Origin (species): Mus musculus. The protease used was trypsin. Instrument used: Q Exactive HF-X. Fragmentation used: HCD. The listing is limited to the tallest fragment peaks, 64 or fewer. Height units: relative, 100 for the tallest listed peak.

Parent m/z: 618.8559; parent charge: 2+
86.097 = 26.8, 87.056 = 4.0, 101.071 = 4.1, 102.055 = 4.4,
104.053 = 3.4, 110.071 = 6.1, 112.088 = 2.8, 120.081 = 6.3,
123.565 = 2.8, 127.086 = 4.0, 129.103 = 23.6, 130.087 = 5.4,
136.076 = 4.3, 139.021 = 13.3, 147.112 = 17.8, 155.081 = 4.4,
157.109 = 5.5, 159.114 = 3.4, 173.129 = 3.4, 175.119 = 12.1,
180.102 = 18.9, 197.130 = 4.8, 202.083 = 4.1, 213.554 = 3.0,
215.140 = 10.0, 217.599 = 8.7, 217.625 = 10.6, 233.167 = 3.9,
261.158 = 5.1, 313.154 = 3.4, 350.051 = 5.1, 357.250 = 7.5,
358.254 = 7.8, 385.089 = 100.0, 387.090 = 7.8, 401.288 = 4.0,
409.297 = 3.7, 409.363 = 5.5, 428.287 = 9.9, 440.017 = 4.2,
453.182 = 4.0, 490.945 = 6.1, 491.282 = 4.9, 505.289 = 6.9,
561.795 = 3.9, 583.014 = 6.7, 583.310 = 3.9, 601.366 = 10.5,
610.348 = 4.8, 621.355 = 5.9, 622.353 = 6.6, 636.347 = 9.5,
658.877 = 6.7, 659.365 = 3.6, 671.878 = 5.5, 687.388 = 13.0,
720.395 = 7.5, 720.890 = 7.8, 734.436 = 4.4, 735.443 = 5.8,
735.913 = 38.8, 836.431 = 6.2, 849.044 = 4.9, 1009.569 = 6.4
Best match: RAPPVDAEILR, probability 95%
PTMs: none; Error: -1.1 ppm; Bond coverage: 4 of 10; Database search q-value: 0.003; Source protein: PAN2-PAN3 deadenylation complex catalytic subunit Pan2 (Pan2, Q8BGF7); Taxon: Mus musculus; Residues the ladder does not order: R1-A2, P3-D6, A7-E8
What each peak is: 175.12 y1; 401.29 y3; 601.37 y5; 1009.57 y9; 505.29 y9(2+); 636.35 b6; 836.43 b8; 157.11 y1-H2O; 610.35 p-NH3(2+); 86.10 immonium L/I; 102.06 immonium E; 112.09 immonium R-NH3